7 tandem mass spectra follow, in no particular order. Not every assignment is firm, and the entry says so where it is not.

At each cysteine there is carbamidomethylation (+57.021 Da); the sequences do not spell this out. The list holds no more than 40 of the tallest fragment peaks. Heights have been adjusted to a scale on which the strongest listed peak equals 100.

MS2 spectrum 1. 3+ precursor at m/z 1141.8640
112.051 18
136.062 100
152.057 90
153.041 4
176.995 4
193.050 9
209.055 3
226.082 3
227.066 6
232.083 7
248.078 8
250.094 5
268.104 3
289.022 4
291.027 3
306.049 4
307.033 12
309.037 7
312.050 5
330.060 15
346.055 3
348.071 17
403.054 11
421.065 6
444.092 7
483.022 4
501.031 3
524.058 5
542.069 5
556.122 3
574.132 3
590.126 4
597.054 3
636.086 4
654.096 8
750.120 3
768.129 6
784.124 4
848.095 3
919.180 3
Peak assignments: no assignments
First choice: no confident match
Neutral mass: 3422.570 Da

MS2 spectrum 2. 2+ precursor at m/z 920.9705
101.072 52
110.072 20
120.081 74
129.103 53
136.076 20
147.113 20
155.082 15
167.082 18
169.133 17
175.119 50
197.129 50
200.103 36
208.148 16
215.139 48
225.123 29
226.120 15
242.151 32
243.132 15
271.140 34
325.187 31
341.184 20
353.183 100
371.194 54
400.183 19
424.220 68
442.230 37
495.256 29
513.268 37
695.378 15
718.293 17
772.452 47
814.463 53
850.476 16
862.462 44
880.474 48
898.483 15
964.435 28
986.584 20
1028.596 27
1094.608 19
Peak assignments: no assignments
First choice: none found
Neutral mass: 1839.926 Da

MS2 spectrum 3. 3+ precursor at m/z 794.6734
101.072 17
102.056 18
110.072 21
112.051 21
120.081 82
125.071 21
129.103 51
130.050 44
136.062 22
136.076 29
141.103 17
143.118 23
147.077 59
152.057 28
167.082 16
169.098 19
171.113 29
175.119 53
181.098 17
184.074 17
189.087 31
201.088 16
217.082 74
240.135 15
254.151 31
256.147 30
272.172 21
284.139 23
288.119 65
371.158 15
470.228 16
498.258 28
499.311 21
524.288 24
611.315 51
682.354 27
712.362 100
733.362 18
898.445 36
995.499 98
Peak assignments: 102.056 -> imm E | 120.081 -> imm F | 141.103 -> internal PA-CO | 143.118 -> internal AV-CO | 169.098 -> internal PA | 171.113 -> internal AV | 175.119 -> y1 | 189.087 -> a2 | 201.088 -> internal EA | 217.082 -> b2 | 256.147 -> internal PW-CO | 284.139 -> internal PW | 288.119 -> b3 | 470.228 -> b5-H3PO4 | 524.288 -> y4 | 611.315 -> y5 | 712.362 -> y6 | 898.445 -> y7 | 995.499 -> y8
First choice: SEAVT(ph)PTT(ph)PASANPWTSFTTR
Confidence: speculative
Close rivals: SEAVT(ph)PTTPAS(ph)ANPWTSFTTR (speculative); SEAVTPTT(ph)PAS(ph)ANPWTSFTTR (speculative); SEAVT(ph)PT(ph)TPASANPWTSFTTR (speculative)
Neutral mass: 2380.998 Da

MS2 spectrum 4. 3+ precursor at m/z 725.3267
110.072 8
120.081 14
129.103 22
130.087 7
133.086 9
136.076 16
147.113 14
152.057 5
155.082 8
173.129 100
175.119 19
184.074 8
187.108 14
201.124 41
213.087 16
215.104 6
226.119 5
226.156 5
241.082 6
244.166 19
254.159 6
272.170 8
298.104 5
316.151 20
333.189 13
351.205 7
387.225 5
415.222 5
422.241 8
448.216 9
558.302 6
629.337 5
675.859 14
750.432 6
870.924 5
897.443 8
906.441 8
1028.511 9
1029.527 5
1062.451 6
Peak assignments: 173.129 -> a2 | 175.119 -> y1 | 201.124 -> b2 | 244.166 -> a3 | 254.159 -> internal RP | 333.189 -> y3 | 448.216 -> y4 | 1062.451 -> y10-CH4SO
First choice: SLAGVLRPSS(ph)PTSM(ox)MDDSAR
Confidence: speculative
Close rivals: SLAGVLRPS(ph)SPTSM(ox)MDDSAR (speculative); SLAGVLRPSSPTS(ph)M(ox)MDDSAR (speculative); SLAGVLRPS(ph)SPTSMM(ox)DDSAR (speculative)
Neutral mass: 2172.958 Da

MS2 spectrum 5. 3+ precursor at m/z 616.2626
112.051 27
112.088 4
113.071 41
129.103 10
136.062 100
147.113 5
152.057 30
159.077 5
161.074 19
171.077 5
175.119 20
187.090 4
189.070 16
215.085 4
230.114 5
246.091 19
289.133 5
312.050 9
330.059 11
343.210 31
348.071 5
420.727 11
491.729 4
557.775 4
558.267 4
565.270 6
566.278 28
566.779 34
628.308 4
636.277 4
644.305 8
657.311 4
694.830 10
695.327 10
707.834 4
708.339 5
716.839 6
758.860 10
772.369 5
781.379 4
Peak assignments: 112.088 -> imm R-NH3 | 161.074 -> a2 | 175.119 -> y1 | 189.070 -> b2 | 230.114 -> internal GAT | 246.091 -> b3 | 343.210 -> y3 | 491.729 -> y9 2+ | 636.277 -> y12 2+ | 716.839 -> y15-H3PO4 2+ | 781.379 -> y6
First choice: GMGATSASSDGSGRTT(ph)PAR
Confidence: tentative
Close rivals: GMGATSASSDGS(ph)GRTTPAR (speculative); GMGATSASSDGSGRT(ph)TPAR (speculative)
Neutral mass: 1845.766 Da

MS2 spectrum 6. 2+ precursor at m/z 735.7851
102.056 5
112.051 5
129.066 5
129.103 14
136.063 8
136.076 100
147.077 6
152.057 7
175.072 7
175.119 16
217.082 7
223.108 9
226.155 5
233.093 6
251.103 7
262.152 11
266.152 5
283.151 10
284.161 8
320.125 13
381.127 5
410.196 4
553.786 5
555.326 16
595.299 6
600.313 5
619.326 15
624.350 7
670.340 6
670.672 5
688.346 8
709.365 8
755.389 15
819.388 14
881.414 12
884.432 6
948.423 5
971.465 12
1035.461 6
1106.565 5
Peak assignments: 102.056 -> imm E | 136.076 -> imm Y | 147.077 -> a2 | 175.072 -> b2 | 175.119 -> y1 | 217.082 -> internal SE | 223.108 -> internal SY-CO | 233.093 -> internal SY-H2O | 251.103 -> internal SY | 262.152 -> y2 | 320.125 -> b3-H2O | 410.196 -> y7-H3PO4 2+ | 555.326 -> y5-CH4SO | 619.326 -> y5 | 688.346 -> y6-H3PO4 | 819.388 -> y7-H3PO4 | 948.423 -> y8-H3PO4 | 1035.461 -> y9-H3PO4
First choice: SSYSEMS(ph)PLM(ox)SR
Confidence: firm
Precursor mass error: -0.8 ppm | Intensity explained: 61% | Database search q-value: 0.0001 | Neutral mass: 1469.556 Da | Order not fixed by the main ion series: Y3-S7, P8-M10

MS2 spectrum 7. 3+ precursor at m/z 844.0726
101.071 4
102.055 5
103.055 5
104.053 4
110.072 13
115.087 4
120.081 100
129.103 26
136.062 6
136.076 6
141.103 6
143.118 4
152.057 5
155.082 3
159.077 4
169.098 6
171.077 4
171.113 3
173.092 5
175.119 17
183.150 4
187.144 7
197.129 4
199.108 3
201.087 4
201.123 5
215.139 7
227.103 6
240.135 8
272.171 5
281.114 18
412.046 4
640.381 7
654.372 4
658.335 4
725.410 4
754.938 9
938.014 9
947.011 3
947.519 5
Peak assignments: 104.053 -> imm M | 136.076 -> imm Y | 175.119 -> y1 | 187.144 -> a2 | 197.129 -> b2-H2O | 215.139 -> b2 | 640.381 -> y6 | 754.938 -> y14 2+ | 947.011 -> y18-H3PO4 2+ | 947.519 -> y18-H3PO4 2+ 13C
First choice: LTGTS(ph)PMSS(ph)PIRPGYGKPSPLAR
Confidence: tentative
Close rivals: LTGTS(ph)PMS(ph)SPIRPGYGKPSPLAR (speculative); LTGT(ph)SPMSS(ph)PIRPGYGKPSPLAR (speculative)
Neutral mass: 2529.196 Da

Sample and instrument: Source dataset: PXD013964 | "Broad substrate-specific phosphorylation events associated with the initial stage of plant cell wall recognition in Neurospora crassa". Origin (species): Neurospora crassa. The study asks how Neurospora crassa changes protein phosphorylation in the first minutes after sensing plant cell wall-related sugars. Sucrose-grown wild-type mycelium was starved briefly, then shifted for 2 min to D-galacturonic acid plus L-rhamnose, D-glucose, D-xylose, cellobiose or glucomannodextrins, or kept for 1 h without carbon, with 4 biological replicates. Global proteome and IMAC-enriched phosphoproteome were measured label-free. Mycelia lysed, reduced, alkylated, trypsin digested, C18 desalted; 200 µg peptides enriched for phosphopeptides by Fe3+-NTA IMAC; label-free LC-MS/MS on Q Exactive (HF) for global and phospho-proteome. Proteins were subjected to digestion with trypsin.